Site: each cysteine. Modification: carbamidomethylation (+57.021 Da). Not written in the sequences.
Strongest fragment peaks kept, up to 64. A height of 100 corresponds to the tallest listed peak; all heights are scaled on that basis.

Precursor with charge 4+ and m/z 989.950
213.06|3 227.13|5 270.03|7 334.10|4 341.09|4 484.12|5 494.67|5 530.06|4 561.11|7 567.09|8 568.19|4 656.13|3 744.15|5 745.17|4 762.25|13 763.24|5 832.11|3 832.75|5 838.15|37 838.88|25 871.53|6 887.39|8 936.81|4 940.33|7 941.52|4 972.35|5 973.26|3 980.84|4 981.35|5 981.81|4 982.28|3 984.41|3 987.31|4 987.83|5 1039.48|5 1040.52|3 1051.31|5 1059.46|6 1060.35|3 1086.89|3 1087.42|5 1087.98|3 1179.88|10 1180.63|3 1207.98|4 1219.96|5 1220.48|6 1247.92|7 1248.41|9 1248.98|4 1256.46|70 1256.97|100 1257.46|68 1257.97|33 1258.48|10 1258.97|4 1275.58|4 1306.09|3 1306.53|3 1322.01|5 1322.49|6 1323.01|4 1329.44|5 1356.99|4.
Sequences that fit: {"WM[Oxidation]QVSNPEAGETVPGGQAQTGASTESGRQEWSSTHPR": "strong"}
Calculated mass: 3955.7780 Da
Bonds covered: 10 of 36
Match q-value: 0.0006
Order taken from the database: W1-M2, Q3-V4, S5-N6, P7-A9, G10-T12, G16-Q17, A18-Q19, T20-R37
Explained peaks: 334.10 b2 | 561.11 b4 | 762.25 b6 | 763.24 b6 13C | 838.15 y24³⁺ | 981.35 y8-H2O | 987.31 y18²⁺ | 1059.46 b9 | 1060.35 b9 13C | 1086.89 y20²⁺ | 1179.88 y22²⁺ | 1207.98 y23²⁺ | 1248.41 y24-NH3²⁺ | 1256.97 y24²⁺ | 1306.09 y25²⁺ | 1322.49 y11-H2O | 1329.44 b12-NH3

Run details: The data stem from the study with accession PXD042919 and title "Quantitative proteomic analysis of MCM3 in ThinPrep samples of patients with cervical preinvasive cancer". Sample from Homo sapiens. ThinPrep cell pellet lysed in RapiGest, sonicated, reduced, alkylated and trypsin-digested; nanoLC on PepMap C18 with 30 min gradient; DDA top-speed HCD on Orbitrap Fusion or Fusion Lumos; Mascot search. Sample details: material: cervical cytology cells (ThinPrep liquid-based sample); method: Orbitrap Fusion Lumos, DDA. The protease used was trypsin. Low-resolution MS/MS; allow 0.5 m/z on fragment masses.